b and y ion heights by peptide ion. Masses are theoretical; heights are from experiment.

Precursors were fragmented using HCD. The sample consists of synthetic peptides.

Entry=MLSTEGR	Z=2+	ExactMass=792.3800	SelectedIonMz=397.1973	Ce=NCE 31
| Peak m/z | I | label |
| --- | --- | --- |
| 175.119 | 8 | y(1) |
| 231.619 | 1 | y(4)^2 |
| 232.140 | 11 | y(2) |
| 245.132 | 14 | b(2) |
| 331.677 | 1 | y(6)^2 |
| 332.164 | 3 | b(3) |
| 361.183 | 5 | y(3) |
| 462.231 | 11 | y(4) |
| 549.263 | 100 | y(5) |
| 662.347 | 24 | y(6) |

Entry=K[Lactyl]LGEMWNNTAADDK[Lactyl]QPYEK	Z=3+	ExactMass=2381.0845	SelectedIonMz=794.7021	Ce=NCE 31
| Peak m/z | I | label |
| --- | --- | --- |
| 147.113 | 38 | y(1) |
| 276.155 | 30 | y(2) |
| 314.207 | 16 | b(2) |
| 371.229 | 9 | b(3) |
| 409.199 | 1 | b(6)^2 |
| 432.727 | 2 | y(6)^2 |
| 439.219 | 6 | y(3) |
| 466.221 | 7 | b(7)^2 |
| 500.271 | 12 | b(4) |
| 523.242 | 13 | b(8)^2 |
| 536.271 | 78 | y(4) |
| 573.766 | 11 | b(9)^2 |
| 609.285 | 1 | b(10)^2 |
| 631.312 | 27 | b(5) |
| 664.330 | 13 | y(5) |
| 669.315 | 2 | y(11)^2 |
| 817.391 | 100 | b(6) |
| 864.446 | 3 | y(6) |
| 979.473 | 14 | y(7) |
| 1094.500 | 24 | y(8) |
| 1146.525 | 2 | b(9) |
| 1165.537 | 41 | y(9) |
| 1236.574 | 19 | y(10) |
| 1337.622 | 4 | y(11) |
| 1518.653 | 2 | b(13) |
| 1718.769 | 2 | b(14) |

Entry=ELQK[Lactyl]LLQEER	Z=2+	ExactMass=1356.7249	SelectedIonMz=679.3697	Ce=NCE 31
| Peak m/z | I | label |
| --- | --- | --- |
| 175.119 | 69 | y(1) |
| 243.134 | 14 | b(2) |
| 304.162 | 34 | y(2) |
| 371.193 | 22 | b(3) |
| 399.242 | 2 | b(6)^2 |
| 433.204 | 39 | y(3) |
| 463.271 | 1 | b(7)^2 |
| 494.277 | 3 | y(7)^2 |
| 558.306 | 6 | y(8)^2 |
| 561.263 | 64 | y(4) |
| 571.309 | 16 | b(4) |
| 674.347 | 95 | y(5) |
| 684.393 | 14 | b(5) |
| 787.431 | 100 | y(6) |
| 987.547 | 66 | y(7) |
| 1115.605 | 22 | y(8) |
| 1228.690 | 1 | y(9) |

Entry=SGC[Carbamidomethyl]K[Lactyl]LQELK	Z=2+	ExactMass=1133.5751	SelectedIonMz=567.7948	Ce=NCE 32
| Peak m/z | I | label |
| --- | --- | --- |
| 145.061 | 23 | b(2) |
| 147.113 | 100 | y(1) |
| 260.197 | 53 | y(2) |
| 305.091 | 38 | b(3) |
| 309.649 | 2 | b(5)^2 |
| 389.239 | 24 | y(3) |
| 415.753 | 4 | y(6)^2 |
| 517.298 | 24 | y(4) |
| 524.279 | 29 | y(8)^2 |
| 618.292 | 6 | b(5) |
| 630.382 | 76 | y(5) |
| 830.498 | 71 | y(6) |
| 1047.550 | 22 | y(8) |

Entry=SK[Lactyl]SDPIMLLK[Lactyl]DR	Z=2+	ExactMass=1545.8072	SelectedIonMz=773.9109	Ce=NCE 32
| Peak m/z | I | label |
| --- | --- | --- |
| 175.119 | 30 | y(1) |
| 288.155 | 77 | b(2) |
| 290.146 | 4 | y(2) |
| 375.187 | 35 | b(3) |
| 416.199 | 5 | b(7)^2 |
| 490.214 | 9 | b(4) |
| 490.262 | 15 | y(3) |
| 529.284 | 14 | b(9)^2 |
| 587.267 | 3 | b(5) |
| 603.346 | 13 | y(4) |
| 686.855 | 3 | b(11)^2 |
| 700.351 | 6 | b(6) |
| 716.430 | 31 | y(5) |
| 831.392 | 2 | b(7) |
| 847.471 | 39 | y(6) |
| 960.555 | 7 | y(7) |
| 1057.607 | 100 | y(8) |
| 1172.634 | 21 | y(9) |
| 1259.666 | 45 | y(10) |